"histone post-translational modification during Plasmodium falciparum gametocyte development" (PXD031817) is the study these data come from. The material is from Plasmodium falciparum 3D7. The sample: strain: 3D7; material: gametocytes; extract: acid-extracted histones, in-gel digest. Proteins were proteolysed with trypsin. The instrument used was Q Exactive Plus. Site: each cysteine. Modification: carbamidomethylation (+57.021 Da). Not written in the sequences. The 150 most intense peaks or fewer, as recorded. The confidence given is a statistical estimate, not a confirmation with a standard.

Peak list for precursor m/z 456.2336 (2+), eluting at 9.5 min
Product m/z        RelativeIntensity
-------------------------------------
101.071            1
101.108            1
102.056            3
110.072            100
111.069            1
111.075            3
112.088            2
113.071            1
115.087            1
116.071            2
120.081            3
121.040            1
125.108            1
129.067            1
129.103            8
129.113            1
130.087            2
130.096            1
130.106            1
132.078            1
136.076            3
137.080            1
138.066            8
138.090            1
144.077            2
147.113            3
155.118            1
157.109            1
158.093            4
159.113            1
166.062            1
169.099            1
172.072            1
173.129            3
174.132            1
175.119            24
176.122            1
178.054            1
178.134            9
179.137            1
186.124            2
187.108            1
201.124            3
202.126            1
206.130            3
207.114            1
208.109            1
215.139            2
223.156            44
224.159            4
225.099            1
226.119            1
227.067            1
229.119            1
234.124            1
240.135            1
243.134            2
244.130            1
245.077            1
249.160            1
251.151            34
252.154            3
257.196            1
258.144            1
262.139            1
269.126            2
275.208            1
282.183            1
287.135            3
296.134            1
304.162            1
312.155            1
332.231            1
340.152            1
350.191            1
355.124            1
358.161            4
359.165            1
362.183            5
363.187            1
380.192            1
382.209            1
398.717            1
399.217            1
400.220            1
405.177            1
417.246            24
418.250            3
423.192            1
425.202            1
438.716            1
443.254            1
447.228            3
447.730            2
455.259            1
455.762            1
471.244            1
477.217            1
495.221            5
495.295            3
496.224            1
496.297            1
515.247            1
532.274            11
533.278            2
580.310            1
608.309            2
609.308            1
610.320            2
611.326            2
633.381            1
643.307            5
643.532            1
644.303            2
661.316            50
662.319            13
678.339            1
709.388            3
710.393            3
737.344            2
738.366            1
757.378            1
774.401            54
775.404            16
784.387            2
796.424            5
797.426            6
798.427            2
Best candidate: HLEDLER
Certainty: 0.99
Formula: C38H62N12O14
Calculated mass: 910.4508 Da
Mass error: +2.0 ppm
Explained intensity: 80%
Bonds covered: 6 of 6
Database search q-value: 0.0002
Protein: Glideosome-associated protein 45 (GAP45, Q8I5I8)
Protein positions: 94-100
Species: Plasmodium falciparum
Precursor neutral mass: 910.453 Da
Interpreted peaks: [(175.119, "y1"), (304.162, "y2"), (417.246, "y3"), (532.274, "y4"), (661.316, "y5"), (774.401, "y6"), (251.151, "b2"), (380.192, "b3"), (495.221, "b4"), (608.309, "b5"), (737.344, "b6"), (157.109, "y1-H2O"), (158.093, "y1-NH3"), (287.135, "y2-NH3"), (400.220, "y3-NH3"), (515.247, "y4-NH3"), (643.307, "y5-H2O"), (757.378, "y6-NH3"), (362.183, "b3-H2O"), (223.156, "a2"), (580.310, "a5"), (447.228, "precursor-H2O 2+"), (201.124, "int(DL-CO)"), (215.139, "int(LE-CO)"), (227.067, "int(ED-H2O)"), (229.119, "int(DL)"), (243.134, "int(LE)"), (245.077, "int(ED)"), (340.152, "int(LED-H2O)"), (358.161, "int(LED)"), (471.244, "int(LEDL)"), (102.056, "imm(E)"), (110.072, "imm(H)"), (112.088, "imm(R-NH3)"), (129.113, "imm(R)"), (111.075, "imm(H) 13C"), (176.122, "y1 13C"), (202.126, "int(DL-CO) 13C"), (224.159, "a2 13C"), (252.154, "b2 13C"), (359.165, "int(LED) 13C"), (363.187, "b3-H2O 13C"), (418.250, "y3 13C"), (447.730, "precursor-H2O 2+ 13C"), (496.224, "b4 13C"), (533.278, "y4 13C"), (609.308, "b5 13C"), (662.319, "y5 13C"), (775.404, "y6 13C")]